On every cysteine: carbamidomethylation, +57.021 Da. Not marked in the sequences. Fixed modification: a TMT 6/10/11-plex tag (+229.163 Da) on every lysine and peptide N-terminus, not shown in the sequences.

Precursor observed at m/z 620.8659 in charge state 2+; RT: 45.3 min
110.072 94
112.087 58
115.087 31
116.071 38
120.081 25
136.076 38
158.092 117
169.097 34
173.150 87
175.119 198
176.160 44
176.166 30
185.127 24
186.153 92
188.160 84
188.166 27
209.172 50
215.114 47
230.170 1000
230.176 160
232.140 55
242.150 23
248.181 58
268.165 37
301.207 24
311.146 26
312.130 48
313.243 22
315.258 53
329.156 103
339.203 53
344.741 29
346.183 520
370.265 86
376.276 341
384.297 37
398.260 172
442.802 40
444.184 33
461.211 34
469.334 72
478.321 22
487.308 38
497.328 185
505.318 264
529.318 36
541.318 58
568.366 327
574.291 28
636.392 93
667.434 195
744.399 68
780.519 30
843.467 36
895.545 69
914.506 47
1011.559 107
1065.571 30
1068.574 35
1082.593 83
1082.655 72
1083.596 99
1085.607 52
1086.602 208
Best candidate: PAVAVIDNGR
Confidence: 99%
Mods: only the fixed ones | Chemical formula: C51[13C]4H94N15[15N]O16 | Theoretical neutral mass: 1239.7138 Da | Mass error: +2.8 ppm | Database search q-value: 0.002 | Protein: Structural maintenance of chromosomes flexible hinge domain-containing protein 1 (SMCHD1, A6NHR9) | Precursor neutral mass: 1239.717 Da
Annotated peaks: {"Imm-R-NH3": 112.087, "y_1-NH3": 158.092, "y_1": 175.119, "y_2-NH3": 215.114, "whole tag": 230.170, "y_2": 232.140, "internal AVA": 242.150, "y_3-NH3": 329.156, "y_3": 346.183, "a_2": 370.265, "b_2": 398.260, "y_4-NH3": 444.184, "y_4": 461.211, "a_3": 469.334, "b_3": 497.328, "b_4": 568.366, "y_5": 574.291, "b_5": 667.434, "y_7": 744.399, "b_6": 780.519, "y_8": 843.467, "b_7": 895.545, "y_9": 914.506}

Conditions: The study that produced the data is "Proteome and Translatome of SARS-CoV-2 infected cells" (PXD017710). The sample analysed here came from Homo sapiens. Sample conditions: run type: fraction series; material: cells; fraction: 4. Enzyme used for proteolysis: trypsin. Measured on Q Exactive HF (HCD).